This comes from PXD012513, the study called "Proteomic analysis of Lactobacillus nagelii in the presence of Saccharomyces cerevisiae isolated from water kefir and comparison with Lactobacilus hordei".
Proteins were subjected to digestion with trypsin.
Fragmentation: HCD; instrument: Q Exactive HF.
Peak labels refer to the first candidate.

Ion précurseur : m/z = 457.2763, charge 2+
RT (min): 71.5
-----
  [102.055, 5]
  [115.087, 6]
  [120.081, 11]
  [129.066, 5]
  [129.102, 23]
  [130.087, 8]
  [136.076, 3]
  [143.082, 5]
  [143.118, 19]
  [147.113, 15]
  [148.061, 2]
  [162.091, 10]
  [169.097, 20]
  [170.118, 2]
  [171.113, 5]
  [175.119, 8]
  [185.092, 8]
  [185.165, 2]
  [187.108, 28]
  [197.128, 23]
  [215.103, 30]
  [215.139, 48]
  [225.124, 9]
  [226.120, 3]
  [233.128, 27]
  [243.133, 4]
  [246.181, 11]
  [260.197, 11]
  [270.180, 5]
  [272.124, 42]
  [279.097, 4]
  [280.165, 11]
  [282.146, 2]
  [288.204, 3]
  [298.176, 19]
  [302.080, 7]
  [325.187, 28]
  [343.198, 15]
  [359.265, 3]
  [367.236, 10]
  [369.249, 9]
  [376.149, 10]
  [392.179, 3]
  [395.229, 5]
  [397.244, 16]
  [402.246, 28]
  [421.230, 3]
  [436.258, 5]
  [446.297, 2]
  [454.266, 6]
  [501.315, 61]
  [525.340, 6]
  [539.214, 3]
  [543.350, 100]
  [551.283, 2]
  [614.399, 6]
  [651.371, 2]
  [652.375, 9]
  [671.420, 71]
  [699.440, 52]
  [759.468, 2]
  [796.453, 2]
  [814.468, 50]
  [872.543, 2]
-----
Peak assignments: 175.119 (y1 +R) | 288.204 (y2 +I) | 402.246 (y3 +N) | 501.315 (y4 +V) | 614.399 (y5 +L) | 671.420 (y6 +G) | 243.133 (b2 +EI) | 225.124 (b2-H2O) | 282.146 (b3-H2O) | 395.229 (b4-H2O) | 102.055 (a1) | 215.139 (a2) | 270.180 (int GLV)
First choice: EIGLVNIR - 99%
Modifications: none
Elemental formula: C40H72N12O12
Theoretical neutral mass: 912.5393 Da
Backbone bonds with an ion: 6 of 7
Protein's organism: Liquorilactobacillus hordei